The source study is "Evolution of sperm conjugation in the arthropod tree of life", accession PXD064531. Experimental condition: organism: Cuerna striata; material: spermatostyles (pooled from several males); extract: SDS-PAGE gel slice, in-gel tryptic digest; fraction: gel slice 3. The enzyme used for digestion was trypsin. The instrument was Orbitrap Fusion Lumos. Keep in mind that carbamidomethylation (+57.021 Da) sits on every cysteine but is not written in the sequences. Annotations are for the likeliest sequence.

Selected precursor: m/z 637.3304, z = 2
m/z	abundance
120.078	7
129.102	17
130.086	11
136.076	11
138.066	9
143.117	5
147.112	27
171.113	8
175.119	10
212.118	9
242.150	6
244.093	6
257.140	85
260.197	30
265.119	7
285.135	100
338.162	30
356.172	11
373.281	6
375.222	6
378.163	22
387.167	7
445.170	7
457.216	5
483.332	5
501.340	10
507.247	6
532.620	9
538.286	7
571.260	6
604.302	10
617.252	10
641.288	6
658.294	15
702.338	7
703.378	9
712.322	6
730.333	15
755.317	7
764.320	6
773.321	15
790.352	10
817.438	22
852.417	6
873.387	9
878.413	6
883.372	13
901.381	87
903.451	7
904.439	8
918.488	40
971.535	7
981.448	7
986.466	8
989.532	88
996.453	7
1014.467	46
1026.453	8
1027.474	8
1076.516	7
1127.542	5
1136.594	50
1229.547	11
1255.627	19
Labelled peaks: {"147.112": "y1", "260.197": "y2", "373.281": "y3", "501.340": "y4", "817.438": "y8", "918.488": "y9", "989.532": "y10", "1136.594": "y11", "285.135": "b2", "356.172": "b3", "457.216": "b4", "571.260": "b6", "658.294": "b7", "773.321": "b8", "387.167": "b8^2", "901.381": "b9", "1014.467": "b10", "1127.542": "b11", "129.102": "y1-H2O", "130.086": "y1-NH3", "483.332": "y4-H2O", "338.162": "b3-H2O", "755.317": "b8-H2O", "378.163": "b8-H2O^2", "883.372": "b9-H2O", "996.453": "b10-H2O", "257.140": "a2", "873.387": "a9", "986.466": "a10", "242.150": "int. QI", "244.093": "int. DQ"}
Interpretation: HFATGGSDQIIK
Estimated probability: 0.99
Mods: none
Explained intensity: 75%
Bond coverage: 10 of 11
Source protein: Cilia- and flagella-associated protein 52 (g.14670, A0A1B6GZ07)
Measured neutral mass: 1272.646 Da
Order taken from the database: none